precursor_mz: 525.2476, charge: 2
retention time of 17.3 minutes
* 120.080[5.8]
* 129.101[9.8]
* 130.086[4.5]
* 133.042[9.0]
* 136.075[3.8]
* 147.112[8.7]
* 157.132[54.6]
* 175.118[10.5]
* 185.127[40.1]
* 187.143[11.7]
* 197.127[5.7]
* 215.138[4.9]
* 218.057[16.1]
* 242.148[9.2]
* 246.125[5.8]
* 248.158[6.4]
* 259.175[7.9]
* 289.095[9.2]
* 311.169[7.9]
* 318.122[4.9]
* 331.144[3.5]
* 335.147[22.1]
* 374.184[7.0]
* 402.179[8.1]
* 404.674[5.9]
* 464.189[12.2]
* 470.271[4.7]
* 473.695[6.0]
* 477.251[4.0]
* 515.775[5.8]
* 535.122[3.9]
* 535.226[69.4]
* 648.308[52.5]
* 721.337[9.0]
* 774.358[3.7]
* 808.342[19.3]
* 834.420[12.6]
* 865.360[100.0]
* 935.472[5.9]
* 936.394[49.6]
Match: LAGC[+57.0215]IAEC[+57.0215]R (confident, 99%)
Modified residues: carbamidomethylation on C4 and carbamidomethylation on C8; Elemental formula: C41H72N14O14S2; Monoisotopic mass: 1048.4794 Da; Precursor error: +1.2 ppm; Bond coverage: 8 of 8; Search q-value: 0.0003; Order not fixed by the main ion series: none
Assigned peaks:
865.360  y7
535.226  y4
157.132  a2
648.308  y5
936.394  y8
185.127  b2
335.147  y2
808.342  y6
218.057  int(GC[+57.0215])
464.189  y3
175.118  y1
289.095  int(AGC[+57.0215])
242.148  b3
133.042  Imm-C(cam)
402.179  b4
374.184  a4
404.674  y6^2
318.122  y2-17
331.144  int(GC[+57.0215]I)

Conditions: The protease here was trypsin. How were the spectra acquired? On Orbitrap Exploris 480, using HCD.